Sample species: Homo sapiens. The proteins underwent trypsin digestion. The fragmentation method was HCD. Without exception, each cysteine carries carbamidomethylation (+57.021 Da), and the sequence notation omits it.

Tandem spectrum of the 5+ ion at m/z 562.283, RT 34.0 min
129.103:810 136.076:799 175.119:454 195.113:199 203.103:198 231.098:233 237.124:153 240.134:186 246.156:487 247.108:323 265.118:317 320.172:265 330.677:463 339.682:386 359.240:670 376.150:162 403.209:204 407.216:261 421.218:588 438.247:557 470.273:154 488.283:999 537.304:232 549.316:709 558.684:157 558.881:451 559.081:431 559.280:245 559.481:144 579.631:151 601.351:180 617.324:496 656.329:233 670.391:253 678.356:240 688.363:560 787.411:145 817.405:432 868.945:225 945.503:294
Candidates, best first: {"RYTKEYTEYNEEKKKEAEELAR": "very high"}
Molecular formula: C122H191N33O43
Share of listed intensity explained: 83%
Bond coverage: 17 of 21
Protein match: STAM-binding protein (STAMBP, O95630)
Residues: 113-134
Residues the ladder does not order: R1-Y2, T7-E8, N10-E12
Ions assigned: 175.119 -> y1; 246.156 -> y2; 359.240 -> y3; 488.283 -> y4; 617.324 -> y5; 688.363 -> y6; 817.405 -> y7; 945.503 -> y8; 537.304 -> y9^2; 601.351 -> y10^2; 787.411 -> y13^2; 868.945 -> y14^2; 579.631 -> y14^3; 656.329 -> y16^3; 320.172 -> b2; 421.218 -> b3; 549.316 -> b4; 678.356 -> b5; 339.682 -> b5^2; 470.273 -> y4-18; 403.209 -> b3-18; 330.677 -> b5-18^2; 558.684 -> parent-18^5; 558.881 -> parent-17^5; 203.103 -> TE-28 internal; 231.098 -> TE internal; 237.124 -> YT-28 internal; 247.108 -> YT-18 internal; 265.118 -> YT internal; 136.076 -> imm. Y; 559.081 -> parent-17^5+i; 559.280 -> parent-17^5+2i; 559.481 -> parent-17^5+3i